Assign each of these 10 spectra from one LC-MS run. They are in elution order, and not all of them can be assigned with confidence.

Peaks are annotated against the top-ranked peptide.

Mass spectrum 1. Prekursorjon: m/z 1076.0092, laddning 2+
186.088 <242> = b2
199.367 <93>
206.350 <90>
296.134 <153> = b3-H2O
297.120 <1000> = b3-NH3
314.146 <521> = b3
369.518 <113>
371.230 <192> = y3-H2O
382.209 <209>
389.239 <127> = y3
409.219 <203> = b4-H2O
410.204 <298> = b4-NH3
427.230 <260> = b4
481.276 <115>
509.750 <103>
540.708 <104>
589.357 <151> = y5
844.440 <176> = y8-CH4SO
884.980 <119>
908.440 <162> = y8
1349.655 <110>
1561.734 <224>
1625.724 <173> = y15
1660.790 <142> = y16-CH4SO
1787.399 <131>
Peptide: QGQLVTDDESGIGDM(+15.99)TVELK
Certainty: 0.90
Also possible: nothing close
Modifications: oxidation on M15
Elemental formula: C88H147N23O37S
Bonds covered: 7 of 19
Taxon: Chlorobaculum tepidum
Order not shown by the fragments: Q1-G2, T6-I12, G13-M15, T16-V17, E18-K20

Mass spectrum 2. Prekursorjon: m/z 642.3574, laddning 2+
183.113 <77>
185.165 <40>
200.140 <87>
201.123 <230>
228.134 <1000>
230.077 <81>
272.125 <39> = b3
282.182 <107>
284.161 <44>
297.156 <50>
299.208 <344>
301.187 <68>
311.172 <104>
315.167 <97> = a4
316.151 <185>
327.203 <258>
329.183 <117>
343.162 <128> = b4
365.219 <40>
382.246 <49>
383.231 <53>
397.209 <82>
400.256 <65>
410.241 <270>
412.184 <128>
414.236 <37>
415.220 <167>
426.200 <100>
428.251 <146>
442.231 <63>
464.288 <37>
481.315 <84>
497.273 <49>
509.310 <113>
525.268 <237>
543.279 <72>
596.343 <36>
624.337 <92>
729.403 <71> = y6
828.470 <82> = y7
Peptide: GVDALVNNVINR
Certainty: 0.90
Also possible: nothing close
Modifications: none
Elemental formula: C54H94N18O18
Bonds covered: 4 of 11
Taxon: Chlorobaculum tepidum
Order not shown by the fragments: G1-D3, N7-R12

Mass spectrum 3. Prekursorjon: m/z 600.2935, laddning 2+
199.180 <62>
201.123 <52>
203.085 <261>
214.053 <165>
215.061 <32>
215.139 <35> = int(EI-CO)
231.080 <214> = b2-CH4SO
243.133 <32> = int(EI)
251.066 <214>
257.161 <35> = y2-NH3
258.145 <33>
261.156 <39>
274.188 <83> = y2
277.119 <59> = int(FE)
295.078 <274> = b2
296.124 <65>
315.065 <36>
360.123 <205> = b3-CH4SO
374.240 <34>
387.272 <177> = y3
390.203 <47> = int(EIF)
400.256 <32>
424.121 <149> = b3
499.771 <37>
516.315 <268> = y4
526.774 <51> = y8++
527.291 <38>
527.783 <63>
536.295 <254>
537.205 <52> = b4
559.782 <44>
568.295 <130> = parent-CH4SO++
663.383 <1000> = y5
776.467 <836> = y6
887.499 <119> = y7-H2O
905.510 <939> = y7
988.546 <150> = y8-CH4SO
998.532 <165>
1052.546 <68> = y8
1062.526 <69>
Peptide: M(+15.99)M(+15.99)EIFELVR
Certainty: 0.99
Also possible: nothing close
Modifications: oxidation on M1 and oxidation on M2
Elemental formula: C52H86N12O16S2
Bonds covered: 7 of 8
Taxon: Chlorobaculum tepidum
Order not shown by the fragments: V8-R9

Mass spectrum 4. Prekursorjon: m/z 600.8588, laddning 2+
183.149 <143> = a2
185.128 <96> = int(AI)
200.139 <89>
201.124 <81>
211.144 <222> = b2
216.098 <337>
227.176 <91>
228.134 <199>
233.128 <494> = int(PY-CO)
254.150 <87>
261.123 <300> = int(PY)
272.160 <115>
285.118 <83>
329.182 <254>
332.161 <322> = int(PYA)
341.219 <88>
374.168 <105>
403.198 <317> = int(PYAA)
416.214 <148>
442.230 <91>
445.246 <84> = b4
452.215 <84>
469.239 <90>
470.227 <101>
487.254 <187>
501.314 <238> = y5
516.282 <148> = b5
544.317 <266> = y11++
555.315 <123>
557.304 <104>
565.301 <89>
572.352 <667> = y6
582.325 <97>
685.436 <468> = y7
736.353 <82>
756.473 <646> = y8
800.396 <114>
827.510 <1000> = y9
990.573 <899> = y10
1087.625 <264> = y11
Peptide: IPYAAIAAAIAR
Certainty: 0.99
Also possible: nothing close
Modifications: none
Elemental formula: C56H93N15O14
Bonds covered: 7 of 11
Taxon: Chlorobaculum tepidum
Order not shown by the fragments: A8-R12

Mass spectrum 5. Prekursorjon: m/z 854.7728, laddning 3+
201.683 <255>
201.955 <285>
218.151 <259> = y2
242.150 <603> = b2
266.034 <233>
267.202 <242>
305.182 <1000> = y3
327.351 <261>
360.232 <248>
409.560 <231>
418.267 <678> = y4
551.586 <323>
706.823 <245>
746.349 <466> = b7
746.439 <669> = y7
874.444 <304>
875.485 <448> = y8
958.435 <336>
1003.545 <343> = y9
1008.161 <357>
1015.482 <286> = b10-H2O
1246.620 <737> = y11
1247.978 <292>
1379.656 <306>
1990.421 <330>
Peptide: LQFDAGNVTSLAVDQQESQLLSAK
Certainty: 0.90
Also possible: nothing close
Modifications: none
Elemental formula: C110H180N30O40
Bonds covered: 9 of 23
Taxon: Chlorobaculum tepidum
Order not shown by the fragments: L1-Q2, F3-N7, V8-V13, D14-Q15, S18-L20, A23-K24

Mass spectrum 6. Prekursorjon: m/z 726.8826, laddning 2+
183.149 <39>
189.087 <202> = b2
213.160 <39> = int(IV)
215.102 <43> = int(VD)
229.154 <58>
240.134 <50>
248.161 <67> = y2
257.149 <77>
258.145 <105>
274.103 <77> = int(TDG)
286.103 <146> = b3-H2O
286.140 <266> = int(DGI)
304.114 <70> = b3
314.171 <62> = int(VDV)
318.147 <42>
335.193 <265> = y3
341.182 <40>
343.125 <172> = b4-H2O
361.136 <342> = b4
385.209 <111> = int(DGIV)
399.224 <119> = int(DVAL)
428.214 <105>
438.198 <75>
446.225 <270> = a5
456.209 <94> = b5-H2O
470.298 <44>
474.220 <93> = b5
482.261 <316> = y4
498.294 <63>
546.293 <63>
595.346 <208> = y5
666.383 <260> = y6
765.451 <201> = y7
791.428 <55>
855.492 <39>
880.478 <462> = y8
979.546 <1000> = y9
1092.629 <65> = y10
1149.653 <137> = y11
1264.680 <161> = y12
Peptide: STDGIVDVALFSTK
Certainty: 0.99
Also possible: nothing close
Modifications: none
Elemental formula: C64H105N15O23
Bonds covered: 11 of 13
Taxon: Chlorobaculum tepidum
Order not shown by the fragments: S1-T2, T13-K14

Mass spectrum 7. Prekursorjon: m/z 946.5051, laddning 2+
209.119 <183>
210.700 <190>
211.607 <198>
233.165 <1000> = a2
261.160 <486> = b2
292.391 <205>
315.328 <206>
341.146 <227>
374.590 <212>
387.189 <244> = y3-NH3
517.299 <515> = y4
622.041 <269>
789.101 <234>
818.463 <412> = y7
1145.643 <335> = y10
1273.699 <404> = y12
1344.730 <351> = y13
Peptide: FLADTAGADVITSIIQEK
Certainty: 0.90
Also possible: nothing close
Modifications: none
Elemental formula: C84H138N20O29
Bonds covered: 6 of 17
Taxon: Chlorobaculum tepidum
Order not shown by the fragments: F1-L2, A3-T5, G7-A8, D9-I11, T12-I14, I15-K18

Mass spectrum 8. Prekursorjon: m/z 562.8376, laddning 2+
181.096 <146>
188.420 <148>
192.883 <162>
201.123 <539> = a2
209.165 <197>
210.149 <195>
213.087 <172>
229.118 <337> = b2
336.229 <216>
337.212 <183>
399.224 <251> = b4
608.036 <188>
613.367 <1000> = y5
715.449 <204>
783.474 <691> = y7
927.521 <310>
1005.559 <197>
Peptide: DLLGLPVELR
Certainty: 0.90
Also possible: nothing close
Modifications: none
Elemental formula: C51H89N13O15
Bonds covered: 4 of 9
Taxon: Chlorobaculum tepidum
Order not shown by the fragments: D1-L2, P6-R10

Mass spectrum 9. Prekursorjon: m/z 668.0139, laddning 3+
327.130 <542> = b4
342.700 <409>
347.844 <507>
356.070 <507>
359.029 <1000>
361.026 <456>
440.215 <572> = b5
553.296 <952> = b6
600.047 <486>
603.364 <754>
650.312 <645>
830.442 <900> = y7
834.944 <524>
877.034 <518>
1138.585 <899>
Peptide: (-17.03)-QGGTLLINSAYAPDVVWSK
Certainty: 0.60
Also possible: nothing close

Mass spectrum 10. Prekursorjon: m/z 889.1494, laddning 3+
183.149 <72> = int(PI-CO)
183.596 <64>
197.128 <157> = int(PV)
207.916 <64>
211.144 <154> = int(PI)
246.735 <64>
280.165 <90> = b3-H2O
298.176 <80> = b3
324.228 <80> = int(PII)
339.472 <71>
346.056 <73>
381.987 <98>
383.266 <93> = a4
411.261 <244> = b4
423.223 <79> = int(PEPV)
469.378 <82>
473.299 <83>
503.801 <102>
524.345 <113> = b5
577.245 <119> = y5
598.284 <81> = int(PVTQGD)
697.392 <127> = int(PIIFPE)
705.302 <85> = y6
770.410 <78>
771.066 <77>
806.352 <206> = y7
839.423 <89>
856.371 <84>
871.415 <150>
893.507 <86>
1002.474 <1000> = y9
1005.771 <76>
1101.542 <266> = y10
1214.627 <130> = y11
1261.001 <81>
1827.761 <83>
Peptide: ISPIIFPEPVLSSAIVPVTQGDEEK
Certainty: 0.90
Also possible: nothing close
Modifications: none
Elemental formula: C122H197N27O39
Bonds covered: 9 of 24
Taxon: Chlorobaculum tepidum
Order not shown by the fragments: I1-P3, F6-A14, P17-V18, G21-K25

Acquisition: Taxon: Chlorobaculum tepidum TLS. Digestion protease: trypsin. Frag. method: HCD.